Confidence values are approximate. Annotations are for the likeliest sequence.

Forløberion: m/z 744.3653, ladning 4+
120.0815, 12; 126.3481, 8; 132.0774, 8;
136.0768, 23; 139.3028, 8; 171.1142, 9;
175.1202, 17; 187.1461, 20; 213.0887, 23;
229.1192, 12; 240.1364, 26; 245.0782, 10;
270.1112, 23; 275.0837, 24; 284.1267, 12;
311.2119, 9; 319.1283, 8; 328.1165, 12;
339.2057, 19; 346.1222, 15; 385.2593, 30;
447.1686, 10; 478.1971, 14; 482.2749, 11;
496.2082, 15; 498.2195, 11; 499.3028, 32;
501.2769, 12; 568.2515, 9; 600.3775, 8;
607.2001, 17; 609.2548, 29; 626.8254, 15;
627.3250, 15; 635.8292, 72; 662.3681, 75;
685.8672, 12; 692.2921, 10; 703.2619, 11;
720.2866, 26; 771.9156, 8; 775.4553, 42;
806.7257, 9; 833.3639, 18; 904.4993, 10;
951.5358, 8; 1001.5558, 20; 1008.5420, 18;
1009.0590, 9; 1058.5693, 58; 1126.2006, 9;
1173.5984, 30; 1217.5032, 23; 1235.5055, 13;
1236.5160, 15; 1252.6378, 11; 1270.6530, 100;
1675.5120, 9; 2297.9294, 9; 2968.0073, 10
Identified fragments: y1 at 175.1202; y3 at 385.2593; y4 at 499.3028; y5 at 662.3681; y6 at 775.4553; y7 at 904.4993; y8 at 1001.5558; y8(2+) at 501.2769; y9 at 1058.5693; y10 at 1173.5984; y11 at 1270.6530; y11(2+) at 635.8292; b2 at 275.0837; b3 at 346.1222; b4 at 447.1686; b5 at 607.2001; b6 at 720.2866; b7 at 833.3639; b11 at 1235.5055; y4-NH3 at 482.2749; y11-H2O at 1252.6378; y11-H2O(2+) at 626.8254; y11-NH3(2+) at 627.3250; b6-NH3 at 703.2619; b11-H2O at 1217.5032; a6 at 692.2921; GL internal at 171.1142; PD internal at 213.0887; ID internal at 229.1192; DE internal at 245.0782; PDG internal at 270.1112; GPE internal at 284.1267; PDGPE internal at 496.2082; imm Y at 136.0768; b11+i at 1236.5160
Plausible peptides:
1) NC[Carbamidomethyl]ATC[Carbamidomethyl]IIDETGLVASVPDGPELYNPIR [0.99]
Modified residues: carbamidomethylation on C2 and carbamidomethylation on C5; Monoisotopic mass: 2973.4212 Da; Error: +3.7 ppm; Matched intensity: 74%; Neutral mass: 2973.432 Da

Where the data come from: The protease here was trypsin. MS/MS on Orbitrap Exploris 480, fragmentation by HCD.